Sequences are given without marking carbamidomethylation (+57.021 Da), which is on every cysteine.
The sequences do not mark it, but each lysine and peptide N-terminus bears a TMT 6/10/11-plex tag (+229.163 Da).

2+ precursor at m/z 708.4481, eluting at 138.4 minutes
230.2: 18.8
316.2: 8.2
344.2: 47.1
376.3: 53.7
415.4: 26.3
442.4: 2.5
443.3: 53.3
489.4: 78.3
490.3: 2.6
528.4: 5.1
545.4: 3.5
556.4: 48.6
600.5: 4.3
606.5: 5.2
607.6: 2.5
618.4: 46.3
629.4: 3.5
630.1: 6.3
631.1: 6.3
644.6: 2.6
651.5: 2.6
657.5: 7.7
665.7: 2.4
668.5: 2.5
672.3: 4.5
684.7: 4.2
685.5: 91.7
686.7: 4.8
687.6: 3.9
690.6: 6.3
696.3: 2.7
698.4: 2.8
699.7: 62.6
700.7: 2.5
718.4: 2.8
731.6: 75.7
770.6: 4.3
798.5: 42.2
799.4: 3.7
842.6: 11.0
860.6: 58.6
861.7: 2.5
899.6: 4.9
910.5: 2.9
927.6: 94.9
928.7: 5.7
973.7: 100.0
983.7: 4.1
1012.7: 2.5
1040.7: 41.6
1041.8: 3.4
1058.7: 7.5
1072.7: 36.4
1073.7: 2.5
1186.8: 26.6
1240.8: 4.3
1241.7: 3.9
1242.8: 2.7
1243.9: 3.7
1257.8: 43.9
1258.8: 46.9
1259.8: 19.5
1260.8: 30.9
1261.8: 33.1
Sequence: NVLELEIK (firm)
Modified residues: only the fixed ones; Molecular formula: C59[13C]8H116N12[15N]2O18; Calculated mass: 1414.8801 Da; Protein's organism: Homo sapiens; Measured neutral mass: 1414.882 Da
Peaks accounted for:
y6	973.7
b6	927.6
b4	685.5
y2	489.4
y4	731.6
p-H2O²⁺	699.7
y5	860.6
y1	376.3
b2	443.3
b3	556.4
b1	344.2
y3	618.4
b5	798.5
b7	1040.7
y7	1072.7
a2	415.4
y5-H2O	842.6
a1	316.2
a4	657.5
b6 13C	928.7
a3	528.4
a6	899.6
b4 13C	686.7
a5	770.6
y3-H2O	600.5
b5 13C	799.4
b7 13C	1041.8
b6-NH3	910.5
y2 13C	490.3
b4-NH3	668.5
y5 13C	861.7
y7 13C	1073.7
a7	1012.7

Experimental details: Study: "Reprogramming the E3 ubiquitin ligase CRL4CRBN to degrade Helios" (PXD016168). The biological material was derived from Homo sapiens. The digesting enzyme was trypsin. Spectra were acquired by CID fragmentation; the instrument was Orbitrap Fusion Lumos. MS2 resolution: low (0.5 m/z tolerance).